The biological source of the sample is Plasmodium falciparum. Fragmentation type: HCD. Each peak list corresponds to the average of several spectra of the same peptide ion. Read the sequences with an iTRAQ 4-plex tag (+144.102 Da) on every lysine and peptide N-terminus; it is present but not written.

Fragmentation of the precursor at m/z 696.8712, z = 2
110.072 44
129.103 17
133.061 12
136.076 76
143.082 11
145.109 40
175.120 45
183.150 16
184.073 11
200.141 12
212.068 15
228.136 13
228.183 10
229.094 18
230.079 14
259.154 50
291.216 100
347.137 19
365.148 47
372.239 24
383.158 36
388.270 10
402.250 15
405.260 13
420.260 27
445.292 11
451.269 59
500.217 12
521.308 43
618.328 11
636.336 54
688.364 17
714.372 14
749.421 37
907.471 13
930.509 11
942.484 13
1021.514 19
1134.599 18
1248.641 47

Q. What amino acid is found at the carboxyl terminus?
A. The residue is arginine (R).

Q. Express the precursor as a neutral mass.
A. The value is 1391.728 Da, the product of (m/z − 1.00728) and 2.

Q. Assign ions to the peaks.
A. immonium Y at 136.076, tag ion at 145.109, y1 at 175.120, b1 at 259.154, b2 at 372.239, y3 at 451.269, precursor-NH3^2 at 688.364, b5 at 714.372, y7 at 907.471, b7 at 942.484, y8 at 1021.514, y9 at 1134.599

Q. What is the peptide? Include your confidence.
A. NLNNNLDYLR
Reliability: 99%

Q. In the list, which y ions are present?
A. y1, y3, y7, y8 and y9.